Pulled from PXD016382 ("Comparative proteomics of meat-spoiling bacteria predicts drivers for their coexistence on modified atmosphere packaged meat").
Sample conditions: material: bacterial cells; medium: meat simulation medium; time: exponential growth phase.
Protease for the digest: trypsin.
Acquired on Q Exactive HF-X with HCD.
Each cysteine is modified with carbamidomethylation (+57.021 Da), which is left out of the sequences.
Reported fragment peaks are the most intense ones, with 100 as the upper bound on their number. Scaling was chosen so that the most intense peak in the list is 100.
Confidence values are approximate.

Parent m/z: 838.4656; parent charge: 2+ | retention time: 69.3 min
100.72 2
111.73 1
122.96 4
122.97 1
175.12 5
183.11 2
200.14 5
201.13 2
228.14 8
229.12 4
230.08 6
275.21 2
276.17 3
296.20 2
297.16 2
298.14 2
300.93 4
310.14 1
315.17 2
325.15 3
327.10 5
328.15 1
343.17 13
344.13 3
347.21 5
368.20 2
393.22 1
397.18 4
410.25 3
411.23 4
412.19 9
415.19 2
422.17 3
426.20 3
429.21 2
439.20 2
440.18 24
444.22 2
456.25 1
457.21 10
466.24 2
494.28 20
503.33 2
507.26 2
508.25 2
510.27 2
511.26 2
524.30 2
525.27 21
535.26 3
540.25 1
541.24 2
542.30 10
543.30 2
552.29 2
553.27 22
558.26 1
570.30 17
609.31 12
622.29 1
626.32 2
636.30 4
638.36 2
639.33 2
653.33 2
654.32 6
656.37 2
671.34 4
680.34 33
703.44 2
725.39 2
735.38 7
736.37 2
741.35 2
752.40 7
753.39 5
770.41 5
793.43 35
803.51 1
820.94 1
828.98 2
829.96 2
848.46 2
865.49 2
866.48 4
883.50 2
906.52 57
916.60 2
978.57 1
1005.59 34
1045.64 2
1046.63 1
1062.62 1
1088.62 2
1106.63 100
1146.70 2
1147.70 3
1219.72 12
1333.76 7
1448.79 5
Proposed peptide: GGIDNITVLLADFATR
Match probability: 99%
Close rivals: nothing close
Modified residues: none
Elemental formula: C74H122N20O24
Precursor error: +13.5 ppm
Backbone bonds with an ion: 13 of 15
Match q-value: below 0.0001
Taxon: Carnobacterium divergens
Residues whose order the peaks leave open: G1-I3
Peak identities: y1+ 175.12; internal TV-H2O 183.11; a3+ 200.14; internal TV 201.13; b3+ 228.14; internal ID 229.12; internal DN 230.08; y2+ 276.17; a4+ 315.17; b4-H2O+ 325.15; b4+ 343.17; y3+ 347.21; a5+ 429.21; b5-H2O+ 439.20; b5-NH3+ 440.18; internal DNIT 444.22; internal IDNI 456.25; b5+ 457.21; y4+ 494.28; a6+ 542.30; b6-H2O+ 552.29; b6-NH3+ 553.27; b6+ 570.30; y5+ 609.31; b7-H2O+ 653.33; b7-NH3+ 654.32; b7+ 671.34; y6+ 680.34; b8-H2O+ 752.40; b8-NH3+ 753.39; b8+ 770.41; y7+ 793.43; b9-H2O+ 865.49; b9-NH3+ 866.48; b9+ 883.50; y8+ 906.52; b10-H2O+ 978.57; y9+ 1005.59; y10-H2O+ 1088.62; y10+ 1106.63; y11+ 1219.72; y12+ 1333.76; y13+ 1448.79